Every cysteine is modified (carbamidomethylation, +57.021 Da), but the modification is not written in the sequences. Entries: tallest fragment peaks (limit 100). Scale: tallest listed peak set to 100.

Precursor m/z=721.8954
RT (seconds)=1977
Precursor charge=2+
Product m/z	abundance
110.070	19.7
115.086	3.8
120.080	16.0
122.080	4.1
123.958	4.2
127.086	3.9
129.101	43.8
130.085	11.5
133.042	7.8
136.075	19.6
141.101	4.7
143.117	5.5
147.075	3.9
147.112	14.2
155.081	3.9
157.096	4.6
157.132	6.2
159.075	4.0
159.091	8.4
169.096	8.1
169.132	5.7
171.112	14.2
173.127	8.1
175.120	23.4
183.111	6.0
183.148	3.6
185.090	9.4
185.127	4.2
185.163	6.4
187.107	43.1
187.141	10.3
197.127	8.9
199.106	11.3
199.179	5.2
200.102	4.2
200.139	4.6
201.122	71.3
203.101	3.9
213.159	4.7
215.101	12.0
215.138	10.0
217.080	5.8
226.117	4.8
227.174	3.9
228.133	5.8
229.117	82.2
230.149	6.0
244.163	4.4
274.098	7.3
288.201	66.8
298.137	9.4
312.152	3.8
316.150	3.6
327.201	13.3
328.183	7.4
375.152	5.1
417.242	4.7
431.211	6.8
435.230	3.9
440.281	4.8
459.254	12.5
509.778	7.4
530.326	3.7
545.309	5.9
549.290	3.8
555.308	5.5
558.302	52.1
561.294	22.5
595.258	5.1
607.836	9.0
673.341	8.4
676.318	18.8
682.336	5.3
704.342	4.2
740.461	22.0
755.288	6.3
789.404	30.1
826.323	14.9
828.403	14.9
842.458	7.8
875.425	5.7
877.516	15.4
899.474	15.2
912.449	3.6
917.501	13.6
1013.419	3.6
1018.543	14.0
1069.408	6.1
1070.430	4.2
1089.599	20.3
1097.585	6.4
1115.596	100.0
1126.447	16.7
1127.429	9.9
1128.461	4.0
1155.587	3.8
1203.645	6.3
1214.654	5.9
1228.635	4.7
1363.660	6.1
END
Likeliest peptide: DIVPTKLDGTDLR (almost certain)
Modifications: none
Chemical formula: C62H107N17O22
Theoretical neutral mass: 1441.7777 Da
Precursor error: -1.0 ppm
Share of listed intensity explained: 52%
Cleavage: one end was not made by the enzyme
Residues the ladder does not order: D1-I2, G9-D11
Matched peaks: y1 = 175.120; y2 = 288.201; y5 = 561.294; y6 = 676.318; y7 = 789.404; y8 = 917.501; y8²⁺ = 459.254; y9 = 1018.543; y9²⁺ = 509.778; y10 = 1115.596; y10²⁺ = 558.302; y11 = 1214.654; y11²⁺ = 607.836; b2 = 229.117; b3 = 328.183; b11 = 1155.587; y10-H2O = 1097.585; y10-H2O²⁺ = 549.290; a2 = 201.122; int GT = 159.075; int VP-CO = 169.132; int PT-CO = 171.112; int IV-CO = 185.163; int VP = 197.127; int PT = 199.106; int IV = 213.159; int TD = 217.080; int TK = 230.149; int PTK = 327.201; int PTKL = 440.281; int PTKLD = 555.308

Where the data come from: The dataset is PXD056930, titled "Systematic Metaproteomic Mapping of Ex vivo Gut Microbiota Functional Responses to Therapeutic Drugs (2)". The sample: organism: human gut metagenome; material: feces (ex vivo cultured gut microbiota). The protease here was trypsin. Acquired on Orbitrap Exploris 480 with HCD.